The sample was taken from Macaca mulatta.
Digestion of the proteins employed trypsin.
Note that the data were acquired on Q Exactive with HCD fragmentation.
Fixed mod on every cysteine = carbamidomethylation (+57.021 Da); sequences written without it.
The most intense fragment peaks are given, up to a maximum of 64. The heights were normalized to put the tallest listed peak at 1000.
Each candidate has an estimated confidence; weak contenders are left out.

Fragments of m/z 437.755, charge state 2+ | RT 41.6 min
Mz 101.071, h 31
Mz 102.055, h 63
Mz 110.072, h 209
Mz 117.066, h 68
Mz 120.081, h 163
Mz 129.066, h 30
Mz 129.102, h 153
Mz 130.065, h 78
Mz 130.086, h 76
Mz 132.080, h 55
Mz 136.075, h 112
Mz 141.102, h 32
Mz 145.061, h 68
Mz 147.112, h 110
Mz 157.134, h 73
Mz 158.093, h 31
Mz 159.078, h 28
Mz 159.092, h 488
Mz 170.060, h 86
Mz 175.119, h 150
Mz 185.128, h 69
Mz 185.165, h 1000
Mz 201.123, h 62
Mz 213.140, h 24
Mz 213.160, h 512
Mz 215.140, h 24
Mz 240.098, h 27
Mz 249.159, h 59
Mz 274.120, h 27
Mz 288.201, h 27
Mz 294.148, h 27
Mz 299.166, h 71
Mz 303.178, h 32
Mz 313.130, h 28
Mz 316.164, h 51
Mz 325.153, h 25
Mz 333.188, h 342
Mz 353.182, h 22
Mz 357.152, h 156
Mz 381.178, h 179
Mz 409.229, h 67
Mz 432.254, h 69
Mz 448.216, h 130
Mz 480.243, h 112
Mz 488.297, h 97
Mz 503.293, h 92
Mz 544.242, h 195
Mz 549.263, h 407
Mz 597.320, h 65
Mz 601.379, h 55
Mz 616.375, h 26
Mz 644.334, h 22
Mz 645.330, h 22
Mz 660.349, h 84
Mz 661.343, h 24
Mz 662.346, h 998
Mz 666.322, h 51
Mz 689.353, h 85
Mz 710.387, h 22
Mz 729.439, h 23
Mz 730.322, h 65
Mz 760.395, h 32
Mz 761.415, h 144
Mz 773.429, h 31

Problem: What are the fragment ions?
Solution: y1 (175.119); y3 (333.188); y4 (448.216); y5 (549.263); y6 (662.346); y7 (761.415); b2 (213.160); y1-NH3 (158.093); y3-NH3 (316.164); y6-H2O (644.334); a2 (185.165); internal TG (159.078); internal IT (215.140)

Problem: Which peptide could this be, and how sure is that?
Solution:
1. IVITDTGR - almost certain, 99%
Further peaks fit a co-eluting peptide: RALFLQATPHR (3+), giving y3 (409.229); b4 (488.297); b5 (601.379); b6 (729.439)